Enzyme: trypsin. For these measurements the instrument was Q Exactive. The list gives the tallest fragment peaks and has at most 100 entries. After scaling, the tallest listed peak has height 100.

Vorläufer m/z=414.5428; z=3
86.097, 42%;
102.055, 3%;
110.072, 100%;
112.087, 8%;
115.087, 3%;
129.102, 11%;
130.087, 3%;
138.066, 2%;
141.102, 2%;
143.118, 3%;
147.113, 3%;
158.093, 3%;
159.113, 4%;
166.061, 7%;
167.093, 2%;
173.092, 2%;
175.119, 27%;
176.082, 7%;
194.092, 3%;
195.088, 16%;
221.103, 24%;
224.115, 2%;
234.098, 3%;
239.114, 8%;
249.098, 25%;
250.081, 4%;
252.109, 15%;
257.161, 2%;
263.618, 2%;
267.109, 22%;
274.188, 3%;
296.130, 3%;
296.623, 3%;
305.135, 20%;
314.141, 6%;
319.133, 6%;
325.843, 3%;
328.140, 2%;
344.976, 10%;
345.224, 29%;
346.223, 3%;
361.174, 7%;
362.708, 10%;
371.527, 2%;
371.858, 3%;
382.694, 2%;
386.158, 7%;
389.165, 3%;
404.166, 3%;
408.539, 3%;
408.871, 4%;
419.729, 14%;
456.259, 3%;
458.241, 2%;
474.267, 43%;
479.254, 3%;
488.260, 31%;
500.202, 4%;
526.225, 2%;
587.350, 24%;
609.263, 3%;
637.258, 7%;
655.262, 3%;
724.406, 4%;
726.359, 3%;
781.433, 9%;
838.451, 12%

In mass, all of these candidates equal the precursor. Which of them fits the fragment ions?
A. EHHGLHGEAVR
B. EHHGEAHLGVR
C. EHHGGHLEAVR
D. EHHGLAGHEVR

The answer is EHHGGHLEAVR, option C.

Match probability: 0.99
Interpreted peaks: 110.072 -> imm(H), 474.267 -> y_4, 86.097 -> imm(L/I), 488.260 -> y_9++, 345.224 -> y_3, 175.119 -> y_1, 249.098 -> b_2-H2O, 587.350 -> y_5, 267.109 -> b_2, 195.088 -> internal HG, 252.109 -> internal HGG, 419.729 -> y_8++, 838.451 -> y_8, 362.708 -> y_6++, 781.433 -> y_7, 112.087 -> imm(R-NH3), 239.114 -> a_2, 637.258 -> b_6-H2O, 386.158 -> b_3-H2O, 319.133 -> b_6-H2O++, 408.871 -> precursor-NH3+++, 500.202 -> b_5-H2O, 724.406 -> y_6, 456.259 -> y_4-H2O, 102.055 -> a_1, 274.188 -> y_2, 158.093 -> y_1-NH3, 389.165 -> internal HHGG, 408.539 -> precursor-H2O+++, 479.254 -> y_9-H2O++, 404.166 -> b_3, 325.843 -> y_9+++, 371.858 -> y_10+++ 13C, 655.262 -> b_6, 328.140 -> b_6++, 167.093 -> internal HG-CO, 257.161 -> y_2-NH3, 371.527 -> y_10+++